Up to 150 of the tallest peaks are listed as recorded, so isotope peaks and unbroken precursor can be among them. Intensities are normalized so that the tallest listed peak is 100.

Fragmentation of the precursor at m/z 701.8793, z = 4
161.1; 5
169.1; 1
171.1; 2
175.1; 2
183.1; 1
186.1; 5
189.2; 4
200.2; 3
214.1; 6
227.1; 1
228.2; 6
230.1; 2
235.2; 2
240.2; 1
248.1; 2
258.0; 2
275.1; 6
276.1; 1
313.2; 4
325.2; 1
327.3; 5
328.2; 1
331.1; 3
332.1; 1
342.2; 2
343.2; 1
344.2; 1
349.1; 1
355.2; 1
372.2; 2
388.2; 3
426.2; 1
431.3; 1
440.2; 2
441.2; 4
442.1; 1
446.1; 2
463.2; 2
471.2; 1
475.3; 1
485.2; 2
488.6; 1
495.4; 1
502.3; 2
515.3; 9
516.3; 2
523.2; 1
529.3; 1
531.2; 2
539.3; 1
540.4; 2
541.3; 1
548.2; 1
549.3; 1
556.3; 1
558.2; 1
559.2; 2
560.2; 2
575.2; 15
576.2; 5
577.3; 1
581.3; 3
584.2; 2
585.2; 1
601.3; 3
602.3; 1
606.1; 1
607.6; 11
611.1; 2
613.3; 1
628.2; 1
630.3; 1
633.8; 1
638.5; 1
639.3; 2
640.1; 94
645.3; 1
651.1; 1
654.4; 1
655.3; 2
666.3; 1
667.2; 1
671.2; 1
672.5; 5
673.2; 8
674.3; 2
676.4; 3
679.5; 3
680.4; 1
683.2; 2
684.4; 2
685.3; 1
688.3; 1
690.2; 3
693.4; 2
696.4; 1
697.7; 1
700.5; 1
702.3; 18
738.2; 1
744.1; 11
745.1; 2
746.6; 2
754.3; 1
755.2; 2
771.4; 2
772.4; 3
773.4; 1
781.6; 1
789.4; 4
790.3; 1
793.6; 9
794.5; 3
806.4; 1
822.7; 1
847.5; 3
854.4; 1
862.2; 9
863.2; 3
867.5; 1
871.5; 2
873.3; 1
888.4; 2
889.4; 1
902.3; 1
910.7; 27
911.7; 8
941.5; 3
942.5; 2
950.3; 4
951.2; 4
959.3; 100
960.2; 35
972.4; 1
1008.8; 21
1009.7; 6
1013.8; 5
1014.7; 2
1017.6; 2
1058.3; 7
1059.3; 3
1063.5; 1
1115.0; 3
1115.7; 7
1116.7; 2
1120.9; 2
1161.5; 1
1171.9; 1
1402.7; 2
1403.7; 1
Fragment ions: [(515.3, "y4"), (941.5, "y8"), (679.5, "y11 2+ +FLR"), (744.1, "y12 2+ +E"), (793.6, "y13 2+ +V"), (862.2, "y14 2+ +H"), (575.2, "y14 3+"), (910.7, "y15 2+ +P"), (607.6, "y15 3+"), (959.3, "y16 2+ +P"), (640.1, "y16 3+"), (1008.8, "y17 2+ +V"), (1058.3, "y18 2+ +V"), (189.2, "b2 +TS"), (463.2, "b4 +C[+57.0215]N"), (690.2, "b6 +LN"), (789.4, "b7 +V"), (171.1, "b2-H2O"), (331.1, "b3-H2O"), (673.2, "b6-NH3"), (772.4, "b7-NH3"), (161.1, "a2"), (516.3, "y4 M+1"), (674.3, "b6-NH3 M+1"), (773.4, "b7-NH3 M+1"), (790.3, "b7 M+1"), (942.5, "y8 M+1")]
Proposed peptide: TSC[+57.0215]NLNVVPPHVEFLRPLTDLQVR
Match probability: 0.99
Precursor mass error: +2.8 ppm; Matched intensity: 55%; Bond coverage: 12 of 23; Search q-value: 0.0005; Measured neutral mass: 2803.488 Da; Order taken from the database: T1-S2, C3-N4, L5-N6, F14-R16, P17-D20, L21-R24

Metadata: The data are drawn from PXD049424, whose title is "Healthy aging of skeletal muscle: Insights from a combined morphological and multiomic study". Derived from Homo sapiens. Sample details: material: skeletal muscle biopsy; clinical group: healthy (no neuromuscular disorder); extract: whole tissue protein lysate, tryptic digest. Digestion: trypsin. Spectra from Orbitrap Fusion Lumos, fragmentation method HCD. Low-resolution MS/MS; allow 0.5 m/z on fragment masses.